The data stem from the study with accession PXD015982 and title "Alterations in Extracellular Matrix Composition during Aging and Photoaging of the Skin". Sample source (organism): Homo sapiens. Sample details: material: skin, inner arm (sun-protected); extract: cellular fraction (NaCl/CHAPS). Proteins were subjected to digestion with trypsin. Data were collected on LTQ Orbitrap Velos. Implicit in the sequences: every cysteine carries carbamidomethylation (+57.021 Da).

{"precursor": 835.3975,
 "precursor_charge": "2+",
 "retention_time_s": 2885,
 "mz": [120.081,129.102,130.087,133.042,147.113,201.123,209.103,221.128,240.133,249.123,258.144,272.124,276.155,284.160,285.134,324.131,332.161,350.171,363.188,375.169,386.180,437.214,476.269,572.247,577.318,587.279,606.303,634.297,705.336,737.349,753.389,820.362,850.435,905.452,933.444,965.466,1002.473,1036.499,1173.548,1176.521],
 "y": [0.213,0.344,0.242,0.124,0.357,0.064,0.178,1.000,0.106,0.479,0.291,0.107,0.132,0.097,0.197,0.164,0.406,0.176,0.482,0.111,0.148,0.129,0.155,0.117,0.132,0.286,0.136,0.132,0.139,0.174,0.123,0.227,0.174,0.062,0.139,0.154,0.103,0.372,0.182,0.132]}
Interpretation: TFTFHADICTLSEK 99%
Modifications: only the fixed ones
Precursor error: -0.8 ppm
Backbone bonds with an ion: 12 of 13
Protein's organism: Homo sapiens
Neutral mass: 1668.780 Da
Peptide ends: one end was not made by the enzyme
Ion assignments: {"120.081": "F immonium", "129.102": "y1-H2O", "130.087": "y1-NH3", "133.042": "C(cam) immonium", "147.113": "y1", "201.123": "internal LS", "209.103": "internal HA", "221.128": "a2", "249.123": "b2", "258.144": "y2-H2O", "276.155": "y2", "285.134": "internal FH", "324.131": "internal HAD", "332.161": "b3-H2O", "350.171": "b3", "363.188": "y3", "375.169": "internal ICT", "386.180": "internal TFH", "437.214": "internal HADI", "476.269": "y4", "577.318": "y5", "587.279": "y10^2", "606.303": "a5", "634.297": "b5", "705.336": "b6", "737.349": "y6", "820.362": "b7", "850.435": "y7", "905.452": "a8", "933.444": "b8", "965.466": "y8", "1036.499": "y9", "1173.548": "y10", "1176.521": "b10-H2O"}